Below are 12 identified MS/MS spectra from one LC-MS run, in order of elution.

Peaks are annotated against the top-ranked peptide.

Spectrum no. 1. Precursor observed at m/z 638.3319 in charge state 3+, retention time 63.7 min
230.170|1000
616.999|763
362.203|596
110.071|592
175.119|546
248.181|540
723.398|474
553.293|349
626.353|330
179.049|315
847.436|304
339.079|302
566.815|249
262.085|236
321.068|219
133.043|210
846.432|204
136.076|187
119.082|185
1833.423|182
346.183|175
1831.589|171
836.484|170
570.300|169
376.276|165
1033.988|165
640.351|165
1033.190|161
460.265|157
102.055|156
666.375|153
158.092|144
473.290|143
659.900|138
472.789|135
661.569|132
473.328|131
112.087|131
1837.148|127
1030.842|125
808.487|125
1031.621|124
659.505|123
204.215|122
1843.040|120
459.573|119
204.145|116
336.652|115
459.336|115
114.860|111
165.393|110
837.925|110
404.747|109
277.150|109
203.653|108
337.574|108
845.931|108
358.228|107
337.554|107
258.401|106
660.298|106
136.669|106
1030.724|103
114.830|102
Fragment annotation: 175.119 = y1; 566.815 = b6(2+); 640.351 = b7(2+); 158.092 = y1-17; 570.300 = y5-64; 616.999 = precursor-64(3+); 102.055 = imm. E; 112.087 = imm. R-17; 230.170 = whole tag
First choice: (+229.16)-SEEEAK(+229.16)FPTM(+15.99)NR
ID confidence: very likely
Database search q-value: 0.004

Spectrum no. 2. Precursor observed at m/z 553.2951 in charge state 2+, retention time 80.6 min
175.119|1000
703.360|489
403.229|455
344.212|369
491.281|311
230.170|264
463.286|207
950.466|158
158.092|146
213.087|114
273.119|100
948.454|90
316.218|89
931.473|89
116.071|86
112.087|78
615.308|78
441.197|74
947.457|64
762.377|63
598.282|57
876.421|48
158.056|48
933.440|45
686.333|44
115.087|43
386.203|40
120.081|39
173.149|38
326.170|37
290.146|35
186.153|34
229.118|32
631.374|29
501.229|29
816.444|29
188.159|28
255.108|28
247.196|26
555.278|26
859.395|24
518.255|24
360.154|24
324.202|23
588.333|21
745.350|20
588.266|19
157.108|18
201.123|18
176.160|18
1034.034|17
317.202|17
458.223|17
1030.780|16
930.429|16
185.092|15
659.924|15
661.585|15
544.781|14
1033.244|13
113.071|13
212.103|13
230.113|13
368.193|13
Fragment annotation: 175.119 = y1; 290.146 = y2; 403.229 = y3; 518.255 = y4; 615.308 = y5; 762.377 = y6; 344.212 = b1; 491.281 = b2; 588.333 = b3; 703.360 = b4; 816.444 = b5; 931.473 = b6; 157.108 = y1-18; 158.092 = y1-17; 273.119 = y2-17; 386.203 = y3-17; 501.229 = y4-17; 598.282 = y5-17; 745.350 = y6-17; 686.333 = b4-17; 316.218 = a1; 463.286 = a2; 544.781 = precursor-17(2+); 185.092 = int PD-28; 201.123 = int DL-28; 213.087 = int PD; 229.118 = int DL; 326.170 = int PDL; 360.154 = int FPD; 441.197 = int PDLD; 112.087 = imm. R-17; 120.081 = imm. F; 230.170 = whole tag
First choice: (+229.16)-NFPDLDR
ID confidence: near certain
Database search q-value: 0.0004

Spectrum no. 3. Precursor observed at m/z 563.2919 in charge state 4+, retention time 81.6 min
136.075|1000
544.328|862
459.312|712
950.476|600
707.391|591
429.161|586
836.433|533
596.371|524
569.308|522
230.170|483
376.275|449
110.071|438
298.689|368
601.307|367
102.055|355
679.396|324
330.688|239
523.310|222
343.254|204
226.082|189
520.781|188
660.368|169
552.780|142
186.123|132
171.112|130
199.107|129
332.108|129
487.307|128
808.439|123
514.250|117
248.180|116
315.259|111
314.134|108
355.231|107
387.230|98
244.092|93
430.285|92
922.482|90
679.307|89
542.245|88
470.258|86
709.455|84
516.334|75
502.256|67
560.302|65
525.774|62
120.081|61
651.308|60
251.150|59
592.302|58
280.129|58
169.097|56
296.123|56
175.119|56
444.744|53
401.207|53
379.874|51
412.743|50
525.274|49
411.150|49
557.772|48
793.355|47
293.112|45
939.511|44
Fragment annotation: 376.275 = y1; 523.310 = y2; 660.368 = y3; 330.688 = y3(2+); 387.230 = y4(2+); 444.744 = y5(2+); 502.256 = y6(2+); 552.780 = y7(2+); 601.307 = y8(2+); 401.207 = y8(3+); 343.254 = b1; 430.285 = b2; 487.307 = b3; 544.328 = b4; 707.391 = b5; 836.433 = b6; 950.476 = b7; 596.371 = y3-64; 298.689 = y3-64(2+); 709.455 = y4-64; 355.231 = y4-64(2+); 412.743 = y5-64(2+); 939.511 = y6-64; 470.258 = y6-64(2+); 520.781 = y7-64(2+); 569.308 = y8-64(2+); 592.302 = y8-18(2+); 315.259 = a1; 459.312 = a3; 516.334 = a4; 679.396 = a5; 808.439 = a6; 922.482 = a7; 171.112 = int PT-28; 199.107 = int PT; 226.082 = int EN-18; 244.092 = int EN; 251.150 = int IH; 293.112 = int YE; 296.123 = int PTD-18; 314.134 = int PTD; 332.108 = int TDD; 429.161 = int PTDD; 542.245 = int PTDDI; 679.307 = int PTDDIH; 102.055 = imm. E; 110.071 = imm. H; 136.075 = imm. Y; 230.170 = whole tag
First choice: (+229.16)-ISGGYENVPTDDIHM(+15.99)K(+229.16)
ID confidence: near certain
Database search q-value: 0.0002

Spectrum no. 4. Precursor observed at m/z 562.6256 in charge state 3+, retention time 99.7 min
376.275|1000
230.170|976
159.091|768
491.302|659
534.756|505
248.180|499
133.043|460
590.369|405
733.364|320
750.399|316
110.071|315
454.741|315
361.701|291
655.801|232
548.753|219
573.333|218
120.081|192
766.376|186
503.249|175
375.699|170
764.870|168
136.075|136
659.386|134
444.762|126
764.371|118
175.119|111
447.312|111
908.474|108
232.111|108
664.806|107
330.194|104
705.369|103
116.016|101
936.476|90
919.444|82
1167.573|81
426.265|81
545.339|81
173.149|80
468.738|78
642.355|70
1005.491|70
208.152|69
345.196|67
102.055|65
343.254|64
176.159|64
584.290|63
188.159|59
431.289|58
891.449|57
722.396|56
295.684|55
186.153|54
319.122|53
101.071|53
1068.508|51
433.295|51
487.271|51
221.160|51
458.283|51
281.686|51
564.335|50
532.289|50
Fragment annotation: 376.275 = y1; 491.302 = y2; 295.684 = b3(2+); 375.699 = b4(2+); 936.476 = b5; 468.738 = b5(2+); 548.753 = b6(2+); 655.801 = b8(2+); 426.265 = b2-17; 573.333 = b3-17; 733.364 = b4-17; 919.444 = b5-17; 908.474 = a5; 120.081 = imm. F; 133.043 = imm. C(cam); 159.091 = imm. W; 230.170 = whole tag
First choice: (+229.16)-RGFC(+57.02)WC(+57.02)VDK(+229.16)
ID confidence: near certain
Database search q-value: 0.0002

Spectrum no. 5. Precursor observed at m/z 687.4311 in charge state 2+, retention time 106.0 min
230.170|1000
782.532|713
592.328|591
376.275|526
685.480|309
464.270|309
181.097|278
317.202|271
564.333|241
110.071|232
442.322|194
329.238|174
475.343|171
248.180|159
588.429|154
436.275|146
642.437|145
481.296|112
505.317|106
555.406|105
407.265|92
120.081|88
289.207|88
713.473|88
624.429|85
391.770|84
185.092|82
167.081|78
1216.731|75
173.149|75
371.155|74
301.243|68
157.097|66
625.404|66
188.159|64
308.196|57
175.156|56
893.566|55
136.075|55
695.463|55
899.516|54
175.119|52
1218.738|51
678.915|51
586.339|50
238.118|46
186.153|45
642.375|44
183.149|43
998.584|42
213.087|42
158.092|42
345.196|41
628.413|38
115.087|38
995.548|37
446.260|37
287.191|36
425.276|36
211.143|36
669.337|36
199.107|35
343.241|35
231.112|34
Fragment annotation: 376.275 = y1; 475.343 = y2; 588.429 = y3; 685.480 = y4; 343.241 = y4(2+); 782.532 = y5; 391.770 = y5(2+); 317.202 = b1; 464.270 = b2; 592.328 = b3; 899.516 = b6; 998.584 = b7; 893.566 = y6-17; 446.260 = b2-18; 289.207 = a1; 436.275 = a2; 564.333 = a3; 678.915 = precursor-17(2+); 183.149 = int PL-28; 211.143 = int PL; 308.196 = int PPL; 407.265 = int PPLV; 120.081 = imm. F; 230.170 = whole tag
First choice: (+229.16)-SFQPPLVK(+229.16)
ID confidence: near certain
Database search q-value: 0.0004

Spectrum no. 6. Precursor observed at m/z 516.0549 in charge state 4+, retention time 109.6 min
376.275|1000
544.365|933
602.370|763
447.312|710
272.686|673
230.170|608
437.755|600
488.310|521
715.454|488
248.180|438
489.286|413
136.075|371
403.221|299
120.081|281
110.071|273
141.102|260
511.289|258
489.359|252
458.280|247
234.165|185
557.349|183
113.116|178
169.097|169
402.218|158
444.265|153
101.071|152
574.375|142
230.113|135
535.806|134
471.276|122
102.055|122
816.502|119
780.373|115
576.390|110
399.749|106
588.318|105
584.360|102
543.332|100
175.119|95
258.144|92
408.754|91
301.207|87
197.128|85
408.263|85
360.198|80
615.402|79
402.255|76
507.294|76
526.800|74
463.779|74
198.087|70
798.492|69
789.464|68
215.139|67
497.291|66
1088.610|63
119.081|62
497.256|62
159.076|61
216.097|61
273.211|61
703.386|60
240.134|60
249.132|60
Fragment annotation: 376.275 = y1; 447.312 = y2; 544.365 = y3; 272.686 = y3(2+); 615.402 = y4; 789.464 = y6; 301.207 = b1; 402.255 = b2; 489.286 = b3; 602.370 = b4; 715.454 = b5; 816.502 = b6; 1088.610 = b9; 507.294 = y9-17(2+); 471.276 = b3-18; 584.360 = b4-18; 798.492 = b6-18; 273.211 = a1; 574.375 = a4; 141.102 = int AP-28; 159.076 = int AS; 169.097 = int AP; 197.128 = int LT-18; 198.087 = int QS-18; 215.139 = int LT; 216.097 = int QS; 230.113 = int TQ; 240.134 = int APA; 258.144 = int SGL; 101.071 = imm. Q; 230.170 = whole tag
First choice: (+229.16)-ATSLLTQSGLASSAPAK(+229.16)
ID confidence: near certain
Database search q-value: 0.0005

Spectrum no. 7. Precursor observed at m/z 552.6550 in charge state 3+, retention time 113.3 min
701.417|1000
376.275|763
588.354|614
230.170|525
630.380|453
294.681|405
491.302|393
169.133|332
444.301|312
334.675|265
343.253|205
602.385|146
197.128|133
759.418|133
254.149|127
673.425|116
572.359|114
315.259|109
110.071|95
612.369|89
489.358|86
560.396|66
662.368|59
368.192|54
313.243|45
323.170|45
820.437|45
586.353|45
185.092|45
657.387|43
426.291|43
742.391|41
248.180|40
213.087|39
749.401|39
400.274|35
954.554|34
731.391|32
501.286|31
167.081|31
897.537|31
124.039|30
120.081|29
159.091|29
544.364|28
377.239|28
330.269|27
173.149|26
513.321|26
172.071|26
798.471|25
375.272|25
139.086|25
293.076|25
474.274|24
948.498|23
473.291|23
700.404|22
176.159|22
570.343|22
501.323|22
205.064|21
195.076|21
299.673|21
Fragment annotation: 376.275 = y1; 491.302 = y2; 588.354 = y3; 294.681 = y3(2+); 759.418 = y5; 343.253 = b1; 444.301 = b2; 630.380 = b3; 701.417 = b4; 798.471 = b5; 897.537 = b6; 954.554 = b7; 473.291 = y2-18; 474.274 = y2-17; 570.343 = y3-18; 742.391 = y5-17; 426.291 = b2-18; 612.369 = b3-18; 315.259 = a1; 602.385 = a3; 673.425 = a4; 169.133 = int PV-28; 172.071 = int GN; 185.092 = int PD-28; 197.128 = int PV; 213.087 = int PD; 254.149 = int PVG; 368.192 = int PVGN; 159.091 = imm. W; 230.170 = whole tag
First choice: (+229.16)-ITWAPVGNPDK(+229.16)
ID confidence: near certain
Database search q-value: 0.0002

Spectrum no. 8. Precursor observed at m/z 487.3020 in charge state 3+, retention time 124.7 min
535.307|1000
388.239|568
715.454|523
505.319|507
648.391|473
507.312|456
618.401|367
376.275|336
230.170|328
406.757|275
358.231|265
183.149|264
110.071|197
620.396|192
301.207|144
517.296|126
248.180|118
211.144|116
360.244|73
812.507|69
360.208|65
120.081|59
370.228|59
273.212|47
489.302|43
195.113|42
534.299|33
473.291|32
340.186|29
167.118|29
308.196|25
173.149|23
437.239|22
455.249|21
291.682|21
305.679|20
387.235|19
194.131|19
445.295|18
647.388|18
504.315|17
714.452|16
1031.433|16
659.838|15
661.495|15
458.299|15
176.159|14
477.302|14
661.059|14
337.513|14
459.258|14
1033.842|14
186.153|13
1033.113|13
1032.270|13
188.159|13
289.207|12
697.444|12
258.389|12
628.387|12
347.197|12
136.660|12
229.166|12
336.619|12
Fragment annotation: 376.275 = y1; 505.319 = y2; 618.401 = y3; 715.454 = y4; 358.231 = y4(2+); 812.507 = y5; 406.757 = y5(2+); 387.235 = y8(3+); 301.207 = b1; 388.239 = b2; 535.307 = b3; 648.391 = b4; 697.444 = y4-18; 370.228 = b2-18; 517.296 = b3-18; 273.212 = a1; 360.244 = a2; 507.312 = a3; 620.396 = a4; 167.118 = int PP-28; 183.149 = int IP-28; 195.113 = int PP; 211.144 = int IP; 308.196 = int IPP; 340.186 = int PLE; 437.239 = int PPLE; 120.081 = imm. F; 230.170 = whole tag
First choice: (+229.16)-ASFIPPLEK(+229.16)
ID confidence: near certain
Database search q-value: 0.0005

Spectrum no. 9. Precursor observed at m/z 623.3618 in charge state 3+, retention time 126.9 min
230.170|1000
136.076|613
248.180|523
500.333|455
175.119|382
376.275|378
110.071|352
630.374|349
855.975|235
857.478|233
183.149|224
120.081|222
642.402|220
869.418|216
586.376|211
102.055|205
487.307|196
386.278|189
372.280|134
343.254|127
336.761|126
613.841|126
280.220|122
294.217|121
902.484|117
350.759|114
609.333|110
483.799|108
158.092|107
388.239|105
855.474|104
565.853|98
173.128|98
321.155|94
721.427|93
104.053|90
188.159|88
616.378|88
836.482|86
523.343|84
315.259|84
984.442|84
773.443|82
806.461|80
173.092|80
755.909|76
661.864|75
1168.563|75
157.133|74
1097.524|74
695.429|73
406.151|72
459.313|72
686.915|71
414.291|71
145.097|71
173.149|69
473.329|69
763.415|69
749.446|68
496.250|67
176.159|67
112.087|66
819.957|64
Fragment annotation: 376.275 = y1; 483.799 = y6(2+); 613.841 = y8(2+); 763.415 = y11(2+); 343.254 = b1; 414.291 = b2; 642.402 = b4; 773.443 = b5; 902.484 = b6; 749.446 = y4-17; 836.482 = y5-17; 315.259 = a1; 102.055 = imm. E; 104.053 = imm. M; 112.087 = imm. R-17; 136.076 = imm. Y; 230.170 = whole tag
First choice: (+229.16)-LALDMEISAYRK(+229.16)
ID confidence: near certain
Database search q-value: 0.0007

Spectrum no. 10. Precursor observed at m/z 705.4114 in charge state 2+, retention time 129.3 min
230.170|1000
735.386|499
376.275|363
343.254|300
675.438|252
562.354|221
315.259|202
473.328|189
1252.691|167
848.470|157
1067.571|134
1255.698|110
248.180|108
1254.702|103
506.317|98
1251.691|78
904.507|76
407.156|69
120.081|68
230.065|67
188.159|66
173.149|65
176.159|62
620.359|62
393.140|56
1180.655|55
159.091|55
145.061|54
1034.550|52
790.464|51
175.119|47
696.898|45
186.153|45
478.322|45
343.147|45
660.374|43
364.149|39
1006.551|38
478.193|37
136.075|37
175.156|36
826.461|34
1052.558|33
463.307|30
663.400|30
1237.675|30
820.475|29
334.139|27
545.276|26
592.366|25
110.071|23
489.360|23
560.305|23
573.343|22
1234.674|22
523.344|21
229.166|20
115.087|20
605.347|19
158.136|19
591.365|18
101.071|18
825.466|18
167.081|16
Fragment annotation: 376.275 = y1; 562.354 = y2; 675.438 = y3; 790.464 = y4; 904.507 = y5; 1067.571 = y6; 343.254 = b1; 506.317 = b2; 620.359 = b3; 735.386 = b4; 848.470 = b5; 1034.550 = b6; 315.259 = a1; 478.322 = a2; 592.366 = a3; 820.475 = a5; 1006.551 = a6; 696.898 = precursor-17(2+); 393.140 = int YND; 136.075 = imm. Y; 159.091 = imm. W; 230.170 = whole tag
First choice: (+229.16)-LYNDLWK(+229.16)
ID confidence: near certain
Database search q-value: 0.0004

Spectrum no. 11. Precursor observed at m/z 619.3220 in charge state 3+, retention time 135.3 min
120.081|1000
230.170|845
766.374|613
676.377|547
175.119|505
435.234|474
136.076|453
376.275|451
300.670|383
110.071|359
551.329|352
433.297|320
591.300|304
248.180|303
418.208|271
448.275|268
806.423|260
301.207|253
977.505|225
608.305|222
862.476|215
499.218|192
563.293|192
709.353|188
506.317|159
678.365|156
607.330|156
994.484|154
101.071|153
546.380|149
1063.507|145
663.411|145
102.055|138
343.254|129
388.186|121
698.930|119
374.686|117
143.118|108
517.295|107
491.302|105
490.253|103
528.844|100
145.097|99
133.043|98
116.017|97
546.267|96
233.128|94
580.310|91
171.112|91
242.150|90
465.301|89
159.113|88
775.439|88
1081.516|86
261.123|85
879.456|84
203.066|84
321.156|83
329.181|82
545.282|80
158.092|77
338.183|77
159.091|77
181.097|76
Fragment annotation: 175.119 = y1; 338.183 = y2; 435.234 = y3; 563.293 = y4; 676.377 = y5; 775.439 = y6; 862.476 = y7; 977.505 = y8; 301.207 = b1; 448.275 = b2; 608.305 = b3; 709.353 = b4; 766.374 = b5; 879.456 = b6; 994.484 = b7; 1081.516 = b8; 158.092 = y1-17; 321.156 = y2-17; 418.208 = y3-17; 545.282 = y4-18; 546.267 = y4-17; 1063.507 = b8-18; 580.310 = a3; 143.118 = int GL-28; 171.112 = int GL; 203.066 = int DS; 233.128 = int PY-28; 242.150 = int LQ; 261.123 = int PY; 101.071 = imm. Q; 120.081 = imm. F; 133.043 = imm. C(cam); 136.076 = imm. Y; 230.170 = whole tag
First choice: (+229.16)-AFC(+57.02)TGLDSVLQPYR
ID confidence: near certain
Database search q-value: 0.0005
Further peaks fit a co-eluting peptide: (+229.16)-DYVAQFEASALGK(+229.16), charge 3, m/z 619.68; its peaks: 376.275 = y1; 433.297 = y2; 546.380 = y3; 607.330 = b3; 678.365 = b4; 806.423 = b5

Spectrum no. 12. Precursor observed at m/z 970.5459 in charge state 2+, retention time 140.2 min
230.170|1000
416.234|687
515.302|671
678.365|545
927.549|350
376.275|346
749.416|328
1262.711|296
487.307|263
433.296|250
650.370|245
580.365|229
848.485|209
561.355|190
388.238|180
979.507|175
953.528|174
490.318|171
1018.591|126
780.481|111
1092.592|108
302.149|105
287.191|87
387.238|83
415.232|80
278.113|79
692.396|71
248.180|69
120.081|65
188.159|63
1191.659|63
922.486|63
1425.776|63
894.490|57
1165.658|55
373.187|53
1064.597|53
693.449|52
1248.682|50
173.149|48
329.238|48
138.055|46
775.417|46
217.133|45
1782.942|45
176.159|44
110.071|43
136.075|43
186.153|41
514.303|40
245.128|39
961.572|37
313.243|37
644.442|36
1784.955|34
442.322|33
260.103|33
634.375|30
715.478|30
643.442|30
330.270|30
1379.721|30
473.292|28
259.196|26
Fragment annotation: 376.275 = y1; 490.318 = y2; 561.355 = y3; 692.396 = y4; 749.416 = y5; 848.485 = y6; 961.572 = y7; 1018.591 = y8; 1165.658 = y9; 1262.711 = y10; 1425.776 = y11; 287.191 = b1; 416.234 = b2; 515.302 = b3; 678.365 = b4; 775.417 = b5; 922.486 = b6; 979.507 = b7; 1092.592 = b8; 1191.659 = b9; 1248.682 = b10; 1379.721 = b11; 473.292 = y2-17; 259.196 = a1; 388.238 = a2; 487.307 = a3; 650.370 = a4; 894.490 = a6; 1064.597 = a8; 217.133 = int PF-28; 245.128 = int PF; 302.149 = int PFG; 415.232 = int PFGI; 514.303 = int PFGIV; 120.081 = imm. F; 136.075 = imm. Y; 230.170 = whole tag
First choice: (+229.16)-GEVYPFGIVGMANK(+229.16)
ID confidence: very likely
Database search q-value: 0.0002

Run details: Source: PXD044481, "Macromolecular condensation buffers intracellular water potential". The sample was taken from Mus musculus. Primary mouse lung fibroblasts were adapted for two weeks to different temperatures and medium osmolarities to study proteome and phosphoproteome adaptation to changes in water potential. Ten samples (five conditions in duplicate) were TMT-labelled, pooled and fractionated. The protease here was trypsin. The measurements used Q Exactive as the mass spectrometer and HCD for fragmentation.